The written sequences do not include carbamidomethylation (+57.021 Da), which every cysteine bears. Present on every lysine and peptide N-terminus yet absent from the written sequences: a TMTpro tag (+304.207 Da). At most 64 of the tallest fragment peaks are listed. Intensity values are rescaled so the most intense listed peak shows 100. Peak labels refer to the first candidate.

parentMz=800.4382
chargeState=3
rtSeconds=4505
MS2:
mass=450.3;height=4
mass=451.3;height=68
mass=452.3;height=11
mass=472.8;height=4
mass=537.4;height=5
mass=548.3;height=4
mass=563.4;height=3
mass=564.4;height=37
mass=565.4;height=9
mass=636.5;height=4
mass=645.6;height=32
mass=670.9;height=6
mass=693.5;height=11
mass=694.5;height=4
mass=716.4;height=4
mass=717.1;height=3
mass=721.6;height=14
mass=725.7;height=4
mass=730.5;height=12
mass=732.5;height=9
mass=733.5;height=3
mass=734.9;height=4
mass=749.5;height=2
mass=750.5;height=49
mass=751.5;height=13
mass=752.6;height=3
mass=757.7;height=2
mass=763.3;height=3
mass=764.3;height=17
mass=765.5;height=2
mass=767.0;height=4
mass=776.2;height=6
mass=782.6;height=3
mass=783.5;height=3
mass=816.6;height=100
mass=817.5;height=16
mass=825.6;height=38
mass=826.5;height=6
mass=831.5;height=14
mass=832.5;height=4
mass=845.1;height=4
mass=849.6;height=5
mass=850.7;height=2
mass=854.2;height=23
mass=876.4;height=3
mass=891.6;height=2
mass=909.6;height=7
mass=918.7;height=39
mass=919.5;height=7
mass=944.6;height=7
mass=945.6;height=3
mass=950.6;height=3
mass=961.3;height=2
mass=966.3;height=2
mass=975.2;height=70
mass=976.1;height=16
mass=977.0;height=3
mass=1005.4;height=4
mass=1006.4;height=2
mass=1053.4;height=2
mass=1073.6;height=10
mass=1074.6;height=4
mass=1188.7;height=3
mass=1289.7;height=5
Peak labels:
- y1, 451.3
- y1 isotope, 452.3
- y2, 564.4
- y2 isotope, 565.4
- b9²⁺, 645.6
- y3, 693.5
- y3 isotope, 694.5
- b4 or y4-H2O, 732.5
- y4, 750.5
- y4 isotope, 751.5
- b12-H2O²⁺, 816.6
- b12²⁺, 825.6
- b5, 831.5
- y5, 849.6
- y5 isotope, 850.7
- b13²⁺, 854.2
- b14²⁺, 918.7
- b6, 944.6
- b6 isotope, 945.6
- y6, 950.6
- b15²⁺, 975.2
- b7, 1073.6
- b7 isotope, 1074.6
- b8, 1188.7
- b9, 1289.7
Candidate sequences:
- NVDVVLEDTCTVGEIK 99%
Modifications: only the fixed ones; Formula: C91[13C]14H177N21[15N]4O35S; Monoisotopic mass: 2398.2911 Da; Precursor error: +0.7 ppm; Bond coverage: 11 of 15; From protein: FAS-associated factor 1 (FAF1, Q9UNN5); Observed mass: 2398.293 Da; Order taken from the database: N1-V5

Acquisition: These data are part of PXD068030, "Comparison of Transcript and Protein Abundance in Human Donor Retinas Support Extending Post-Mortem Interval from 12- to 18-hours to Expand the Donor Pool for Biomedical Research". Sample organism: Homo sapiens. Recorded for this sample: material: retina (macular punch inferior to fovea); mixed in multiplex: post-mortem interval 12 h and 18 h, 7 donors; fraction: high pH fraction 21% acetonitrile. The protease here was trypsin. Spectra were acquired by CID fragmentation; the instrument was Orbitrap Eclipse. Fragments were measured at unit resolution, so match them within 0.5 m/z.